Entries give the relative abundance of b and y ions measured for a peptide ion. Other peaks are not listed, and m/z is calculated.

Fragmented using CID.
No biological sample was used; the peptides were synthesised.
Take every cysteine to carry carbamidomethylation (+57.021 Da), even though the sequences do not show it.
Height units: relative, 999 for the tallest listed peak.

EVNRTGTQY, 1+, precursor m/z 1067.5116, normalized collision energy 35
310.140, 14 y2
343.161, 8 b3
411.187, 8 y3
468.209, 8 y4
499.262, 235 b4
569.257, 55 y5
600.310, 68 b5
657.331, 36 b6
725.358, 164 y6
758.379, 96 b7
839.401, 93 y7
886.438, 898 b8
938.469, 999 y8

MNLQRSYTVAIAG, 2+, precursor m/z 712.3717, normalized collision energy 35
246.091, 5 b2
260.160, 21 y3
331.198, 58 y4
359.175, 8 b3
430.266, 15 y5
447.219, 2 b7^2
469.259, 6 y9^2
487.233, 18 b4
531.314, 17 y6
533.288, 33 y10^2
547.277, 45 b9^2
582.795, 341 b10^2
589.830, 46 y11^2
639.337, 904 b11^2
643.334, 47 b5
646.852, 20 y12^2
674.856, 999 b12^2
694.377, 110 y7
730.366, 11 b6
781.409, 3 y8
893.430, 34 b7
937.510, 9 y9
994.477, 35 b8
1065.569, 11 y10
1093.546, 215 b9
1164.583, 135 b10
1178.653, 9 y11
1277.667, 8 b11
1292.696, 2 y12

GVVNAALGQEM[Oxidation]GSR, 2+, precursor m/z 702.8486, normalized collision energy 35
256.166, 15 b3
262.151, 12 y2
319.172, 62 y3
370.208, 32 b4
390.669, 1 y7^2
441.246, 72 b5
447.211, 2 y8^2
466.208, 99 y4
482.729, 4 y9^2
512.283, 95 b6
518.248, 6 y10^2
575.269, 60 y11^2
595.250, 158 y5
625.367, 460 b7
674.338, 5 y13^2
682.388, 61 b8
723.309, 160 y6
780.331, 999 y7
810.447, 71 b9
893.415, 427 y8
939.489, 59 b10
964.452, 309 y9
1035.489, 83 y10
1086.525, 65 b11
1143.546, 17 b12
1149.532, 65 y11
1230.578, 38 b13
1248.600, 5 y12

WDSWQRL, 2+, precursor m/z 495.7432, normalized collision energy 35
288.203, 191 y2
302.114, 447 b2
345.190, 17 y5^2
389.146, 115 b3
416.262, 325 y3
430.196, 261 b6^2
575.225, 31 b4
602.341, 203 y4
689.373, 999 y5
703.283, 49 b5
804.400, 135 y6
859.385, 78 b6

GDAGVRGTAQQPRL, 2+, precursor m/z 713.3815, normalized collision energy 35
244.093, 1 b3
288.203, 1 y2
301.114, 2 b4
385.256, 14 y3
393.199, 1 b9^2
400.183, 3 b5
513.314, 8 y4
556.284, 7 b6
563.328, 5 y10^2
569.784, 1 b12^2
591.839, 5 y11^2
613.305, 1 b7
627.357, 999 y12^2
641.373, 4 y5
647.834, 31 b13^2
785.390, 3 b9
813.458, 4 y7
870.479, 33 y8
913.449, 5 b10
1041.507, 27 b11

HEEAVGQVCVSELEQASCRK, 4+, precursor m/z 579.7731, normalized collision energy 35
184.097, 1 y4^3
207.776, 1 y5^3
232.126, 5 y3^2
234.098, 3 b4^2
250.462, 6 y6^3
267.109, 5 b2
283.632, 13 b5^2
293.476, 3 y7^3
303.214, 4 y2
311.160, 3 y5^2
312.143, 32 b6^2
331.171, 6 y8^3
374.185, 6 y9^3
375.190, 16 y6^2
376.172, 79 b7^2
396.151, 12 b3
403.196, 11 y10^3
425.706, 227 b8^2
436.219, 16 y11^3
439.711, 9 y7^2
463.245, 10 y3
467.188, 77 b4
489.562, 228 y12^3
496.253, 32 y8^2
505.722, 40 b9^2
522.585, 264 y13^3
550.277, 17 y4
555.256, 53 b10^2
560.774, 45 y9^2
565.271, 81 y14^3
566.257, 300 b5
584.279, 2 y15^3
598.772, 9 b11^2
604.290, 251 y10^2
617.301, 15 y16^3
621.314, 6 y5
623.278, 51 b6
653.825, 267 y11^2
663.293, 20 b12^2
719.835, 15 b13^2
723.993, 8 b19^3
733.840, 999 y12^2
749.372, 7 y6
751.337, 253 b7
783.374, 486 y13^2
784.357, 131 b14^2
847.403, 37 y14^2
848.386, 12 b15^2
850.405, 74 b8
875.914, 101 y15^2
878.415, 10 y7
883.904, 3 b16^2
925.448, 2 y16^2
927.420, 4 b17^2
960.967, 1 y17^2
991.499, 3 y8
1010.436, 6 b9
1025.488, 1 y18^2
1090.010, 1 y19^2
1109.504, 1 b10

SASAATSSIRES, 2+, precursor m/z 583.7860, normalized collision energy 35
235.092, 89 y2
246.108, 51 b3
317.146, 64 b4
388.183, 260 b5
390.198, 9 y7^2
391.194, 600 y3
425.717, 15 y8^2
461.235, 22 y9^2
466.743, 229 b10^2
489.230, 192 b6
504.278, 666 y4
504.751, 666 y10^2
531.265, 587 b11^2
540.270, 125 y11^2
591.310, 490 y5
663.294, 129 b8
678.342, 738 y6
776.378, 99 b9
779.389, 999 y7
850.427, 467 y8
921.464, 114 y9
932.480, 580 b10
1008.496, 140 y10
1061.522, 26 b11

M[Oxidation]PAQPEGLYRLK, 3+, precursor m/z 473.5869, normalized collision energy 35
147.113, 13 y1
245.095, 75 b2
260.197, 12 y2
290.184, 40 y4^2
316.133, 43 b3
346.726, 109 y5^2
375.237, 415 y6^2
416.298, 52 y3
439.758, 45 y7^2
444.191, 172 b4
488.285, 687 y8^2
541.244, 34 b5
552.314, 191 y9^2
579.361, 223 y4
580.282, 104 b10^2
587.833, 627 y10^2
636.359, 999 y11^2
636.824, 999 b11^2
670.286, 71 b6
692.445, 21 y5
727.308, 91 b7
749.467, 190 y6
840.392, 13 b8
878.509, 8 y7
975.562, 28 y8
1174.658, 1 y10

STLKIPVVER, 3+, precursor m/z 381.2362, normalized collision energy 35
175.119, 24 y1
189.087, 188 b2
202.119, 83 y3^2
272.179, 12 b5^2
300.179, 417 y5^2
302.171, 19 b3
304.162, 198 y2
320.705, 805 b6^2
356.721, 381 y6^2
370.239, 335 b7^2
403.230, 974 y3
419.773, 94 b8^2
420.769, 108 y7^2
430.266, 37 b4
477.311, 999 y8^2
502.298, 79 y4
527.835, 64 y9^2
543.350, 181 b5
599.351, 71 y5
640.403, 64 b6
712.435, 20 y6
739.471, 77 b7
838.540, 2 b8
840.530, 1 y7

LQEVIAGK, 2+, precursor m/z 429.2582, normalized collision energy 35
147.113, 9 y1
194.631, 1 y4^2
204.134, 44 y2
242.150, 323 b2
244.166, 1 y5^2
275.171, 68 y3
308.687, 2 y6^2
371.193, 61 b3
372.716, 75 y7^2
388.255, 62 y4
470.261, 31 b4
487.324, 121 y5
583.345, 22 b5
616.366, 999 y6
654.382, 20 b6
711.404, 7 b7
744.425, 75 y7

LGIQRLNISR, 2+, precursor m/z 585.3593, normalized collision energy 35
171.113, 13 b2
175.119, 205 y1
262.151, 184 y2
284.197, 63 b3
284.682, 63 b5^2
341.224, 18 b6^2
375.235, 174 y3
379.735, 48 y6^2
398.245, 57 b7^2
412.255, 113 b4
443.764, 95 y7^2
454.787, 56 b8^2
489.278, 420 y4
498.303, 64 b9^2
500.307, 138 y8^2
528.817, 129 y9^2
568.357, 999 b5
602.362, 756 y5
681.441, 160 b6
758.463, 40 y6
795.484, 406 b7
886.522, 14 y7
908.568, 418 b8
995.600, 718 b9
999.606, 3 y8
1056.627, 3 y9

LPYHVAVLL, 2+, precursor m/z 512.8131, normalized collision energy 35
211.144, 11 b2
245.186, 423 y2
256.137, 1 b4^2
326.213, 14 y6^2
341.190, 19 b6^2
344.254, 36 y3
374.207, 10 b3
390.724, 280 b7^2
415.292, 34 y4
447.266, 782 b8^2
456.271, 145 y8^2
610.335, 78 b5
651.419, 9 y6
681.372, 97 b6
780.440, 999 b7
814.482, 34 y7
893.524, 370 b8
911.535, 45 y8